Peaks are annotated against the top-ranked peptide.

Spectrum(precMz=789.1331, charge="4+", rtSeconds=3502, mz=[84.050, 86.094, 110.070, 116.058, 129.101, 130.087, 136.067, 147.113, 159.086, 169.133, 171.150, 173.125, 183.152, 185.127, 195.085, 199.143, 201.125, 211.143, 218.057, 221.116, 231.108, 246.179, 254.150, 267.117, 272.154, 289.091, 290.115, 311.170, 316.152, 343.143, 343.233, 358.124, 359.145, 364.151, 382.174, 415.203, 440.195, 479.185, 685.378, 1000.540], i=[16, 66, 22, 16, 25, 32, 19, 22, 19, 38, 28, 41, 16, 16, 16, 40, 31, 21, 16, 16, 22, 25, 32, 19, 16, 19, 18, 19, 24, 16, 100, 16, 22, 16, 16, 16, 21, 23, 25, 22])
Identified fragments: 147.113 [y1 +K]; 246.179 [y2 +V]; 343.233 [y3 +P]; 685.378 [y7]; 1000.540 [y10 +ALM]; 199.143 [b2 +VV]; 415.203 [b4 +SE]; 129.101 [y1-H2O]; 130.087 [y1-NH3]; 171.150 [a2]; 254.150 [int GVP]; 272.154 [int ASL]; 289.091 [int C(cam)GA]; 290.115 [int SMA]; 316.152 [int VSE]; 86.094 [immonium L/I]
Peptide: VVSEITESNGSSSMASVC(cam)GASLALMDAGVPVK
Match confidence: 60%
Measured neutral mass: 3152.503 Da

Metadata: Phosphoproteomic-style LC-MS/MS runs of what is probably Klebsiella pneumoniae, with peptides enriched by hydroxy acid-modified metal oxide chromatography (HAMMOC). Runs include enriched samples, a precipitate fraction and a magA-labelled sample set, each in duplicate. For digestion, trypsin was used.